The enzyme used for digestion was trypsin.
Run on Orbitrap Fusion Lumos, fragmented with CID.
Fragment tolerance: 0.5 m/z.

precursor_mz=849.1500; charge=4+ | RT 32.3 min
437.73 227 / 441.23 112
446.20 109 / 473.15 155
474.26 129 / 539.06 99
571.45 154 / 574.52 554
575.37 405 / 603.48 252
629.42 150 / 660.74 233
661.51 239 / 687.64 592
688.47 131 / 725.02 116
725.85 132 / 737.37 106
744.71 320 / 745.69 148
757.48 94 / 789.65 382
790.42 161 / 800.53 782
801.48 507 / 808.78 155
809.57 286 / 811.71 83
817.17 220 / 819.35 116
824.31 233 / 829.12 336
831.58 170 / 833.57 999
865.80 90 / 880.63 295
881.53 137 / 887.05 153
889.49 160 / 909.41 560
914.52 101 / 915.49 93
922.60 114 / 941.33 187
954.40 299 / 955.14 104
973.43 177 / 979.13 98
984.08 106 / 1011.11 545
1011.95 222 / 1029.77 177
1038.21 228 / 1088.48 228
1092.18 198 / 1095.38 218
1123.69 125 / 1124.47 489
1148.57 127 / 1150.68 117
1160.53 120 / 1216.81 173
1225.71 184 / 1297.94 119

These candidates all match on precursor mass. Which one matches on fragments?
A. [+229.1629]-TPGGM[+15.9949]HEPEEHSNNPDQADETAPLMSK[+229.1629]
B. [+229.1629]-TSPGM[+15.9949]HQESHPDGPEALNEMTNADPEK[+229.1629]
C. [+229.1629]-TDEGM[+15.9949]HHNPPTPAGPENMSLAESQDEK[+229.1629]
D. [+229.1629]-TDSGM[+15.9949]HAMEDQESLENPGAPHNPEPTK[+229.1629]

[+229.1629]-TDSGM[+15.9949]HAMEDQESLENPGAPHNPEPTK[+229.1629], listed as D. Matched b and y ions stand at 3 for A, 6 for B, 5 for C and 26 for D.

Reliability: 98%
Peak assignments: 437.73 b6^2+; 446.20 b2; 574.52 y3; 603.48 b9^2+; 660.74 b10^2+; 687.64 y11^2+; 737.37 b5; 744.71 y12^2+; 789.65 b12^2+; 800.53 y5; 801.48 y5 isotope; 808.78 y13^2+; 865.80 y14^2+ or b22^3+; 889.49 b14^2+; 909.41 y15^2+; 914.52 y6; 973.43 y16^2+ or b25^3+; 1011.11 b16^2+; 1095.38 y18^2+; 1123.69 b19^2+; 1148.57 y8; 1297.94 b22^2+